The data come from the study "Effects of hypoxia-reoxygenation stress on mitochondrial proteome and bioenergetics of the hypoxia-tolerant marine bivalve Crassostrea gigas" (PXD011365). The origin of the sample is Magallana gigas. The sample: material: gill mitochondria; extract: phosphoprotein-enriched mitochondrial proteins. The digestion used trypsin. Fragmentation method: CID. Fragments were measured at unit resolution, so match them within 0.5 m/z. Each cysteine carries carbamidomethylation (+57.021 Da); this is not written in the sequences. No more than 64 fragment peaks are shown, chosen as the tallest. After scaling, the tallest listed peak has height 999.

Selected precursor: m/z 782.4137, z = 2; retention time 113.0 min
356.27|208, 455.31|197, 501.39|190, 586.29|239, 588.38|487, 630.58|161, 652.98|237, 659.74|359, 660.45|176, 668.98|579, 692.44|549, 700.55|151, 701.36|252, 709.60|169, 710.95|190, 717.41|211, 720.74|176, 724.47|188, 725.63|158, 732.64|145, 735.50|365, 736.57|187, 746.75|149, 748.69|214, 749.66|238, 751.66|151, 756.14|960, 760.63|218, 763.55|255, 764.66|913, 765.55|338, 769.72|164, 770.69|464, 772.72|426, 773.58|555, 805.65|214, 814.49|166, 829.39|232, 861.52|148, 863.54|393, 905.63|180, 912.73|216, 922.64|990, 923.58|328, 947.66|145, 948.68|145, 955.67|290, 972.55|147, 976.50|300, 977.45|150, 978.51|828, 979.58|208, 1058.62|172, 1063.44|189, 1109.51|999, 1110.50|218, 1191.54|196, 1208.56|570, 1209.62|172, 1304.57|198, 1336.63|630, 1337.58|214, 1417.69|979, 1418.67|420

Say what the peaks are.
356.27: b3+ or y3-NH3+; 455.31: b4+; 501.39: y4+; 586.29: b5+; 588.38: y5+; 668.98: y11++; 701.36: b6+; 717.41: y6-H2O+; 735.50: y6+; 736.57: y6+ isotope; 773.58: precursor-H2O++; 829.39: b7+; 863.54: y7+; 976.50: b8+; 977.45: b8+ isotope; 978.51: y8+; 979.58: y8+ isotope; 1063.44: b9+; 1109.51: y9+; 1110.50: y9+ isotope; 1191.54: b10+; 1208.56: y10+; 1209.62: y10+ isotope; 1304.57: b11+; 1336.63: y11+; 1337.58: y11+ isotope; 1417.69: b12+; 1418.67: b12+ isotope

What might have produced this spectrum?
* VQQVMDQFSQLIK, confident

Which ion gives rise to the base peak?
What appears at m/z 1109.51 is y9+, namely the last 9 residues (MDQFSQLIK), charge 1+.

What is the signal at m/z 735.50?
At m/z 735.50: y6+, corresponding to the last 6 residues (FSQLIK), charge 1+.

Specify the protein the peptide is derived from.
tRNA wybutosine-synthesizing protein 5 (A0A8W8J2H4), residues 382 to 394 (other genes whose proteins hold it: 1).